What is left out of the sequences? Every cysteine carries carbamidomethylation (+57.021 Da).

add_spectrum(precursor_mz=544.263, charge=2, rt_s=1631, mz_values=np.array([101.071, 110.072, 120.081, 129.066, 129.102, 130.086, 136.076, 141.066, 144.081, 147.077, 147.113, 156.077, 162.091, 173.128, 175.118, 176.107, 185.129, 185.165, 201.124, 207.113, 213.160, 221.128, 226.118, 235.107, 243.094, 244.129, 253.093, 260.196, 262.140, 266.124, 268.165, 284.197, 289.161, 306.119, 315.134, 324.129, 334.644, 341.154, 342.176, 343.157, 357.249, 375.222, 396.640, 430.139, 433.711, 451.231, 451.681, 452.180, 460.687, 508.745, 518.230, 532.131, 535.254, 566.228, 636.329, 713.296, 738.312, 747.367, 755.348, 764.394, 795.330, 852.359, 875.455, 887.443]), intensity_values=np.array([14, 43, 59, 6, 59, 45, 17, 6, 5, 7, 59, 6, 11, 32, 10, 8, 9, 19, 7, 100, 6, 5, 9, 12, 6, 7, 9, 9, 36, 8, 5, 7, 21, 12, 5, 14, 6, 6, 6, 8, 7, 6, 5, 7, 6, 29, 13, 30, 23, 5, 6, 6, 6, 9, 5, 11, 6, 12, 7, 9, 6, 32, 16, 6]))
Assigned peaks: -
Candidate peptides: no peptide assigned
Measured neutral mass: 1086.511 Da

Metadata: Proteins were subjected to digestion with trypsin. Instrument: Q Exactive; fragmentation: HCD.